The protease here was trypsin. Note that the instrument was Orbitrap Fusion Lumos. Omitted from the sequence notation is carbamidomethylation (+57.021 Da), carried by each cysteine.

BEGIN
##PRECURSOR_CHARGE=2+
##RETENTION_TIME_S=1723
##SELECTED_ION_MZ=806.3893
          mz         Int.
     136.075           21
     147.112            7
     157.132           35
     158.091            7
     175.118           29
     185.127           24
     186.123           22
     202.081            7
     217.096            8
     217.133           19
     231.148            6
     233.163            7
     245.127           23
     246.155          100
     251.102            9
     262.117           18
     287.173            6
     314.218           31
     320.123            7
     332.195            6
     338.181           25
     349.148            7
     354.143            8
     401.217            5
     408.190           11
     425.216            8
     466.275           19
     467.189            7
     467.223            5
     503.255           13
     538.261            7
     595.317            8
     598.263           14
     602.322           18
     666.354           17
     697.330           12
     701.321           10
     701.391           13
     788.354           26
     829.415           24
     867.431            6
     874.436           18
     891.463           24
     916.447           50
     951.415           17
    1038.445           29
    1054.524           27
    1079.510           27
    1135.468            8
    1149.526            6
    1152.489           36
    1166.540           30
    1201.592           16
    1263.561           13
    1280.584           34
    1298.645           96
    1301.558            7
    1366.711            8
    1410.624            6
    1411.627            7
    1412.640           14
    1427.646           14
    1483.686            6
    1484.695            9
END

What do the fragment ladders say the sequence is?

The precursor ion (m/z 806.3893, charge 2+) has a neutral mass of 1610.764 Da.

y ions in order from the C-terminus, measured from water plus a proton (19.018):
y1 147.112: +128.094 = K
y3 466.275: +319.163 = perhaps R + Y (order unknown)
y4 595.317: +129.042 = E
y5 666.354: +71.037 = A
y6 829.415: +163.061 = Y
y7 916.447: +87.032 = S
y8 1079.510: +163.063 = Y
y9 1166.540: +87.030 = S
y10 1280.584: +114.044 = N
y11 1427.646: +147.062 = F
Gap from the last y ion to MH+: 184.13 = perhaps A + L/I (order unknown)

b ladder, starting at 1.007 for a proton, read from the N-terminus:
b2 185.127: +184.120 = perhaps A + L/I (order unknown)
b3 332.195: +147.068 = F

Result: [gap 184.120]FNSYSYAE[gap 319.163]K, incomplete where a mass is shown.

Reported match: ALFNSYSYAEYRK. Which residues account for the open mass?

184.120 = AL (calculated 184.121)
319.163 = YR (calculated 319.164)
Calculated mass 1610.773 Da; observed 1610.764 Da.

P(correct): 99%
What each peak is:
immonium Y: 136.075
y1: 147.112
a2: 157.132
b2: 185.127
b3: 332.195
internal FNS: 349.148
y3: 466.275
y4: 595.317
y5: 666.354
y6: 829.415
y7: 916.447
y8: 1079.510
y9: 1166.540
y10-NH3: 1263.561
y10: 1280.584
y11-NH3: 1410.624
y11-NH3 M+1: 1411.627
y11: 1427.646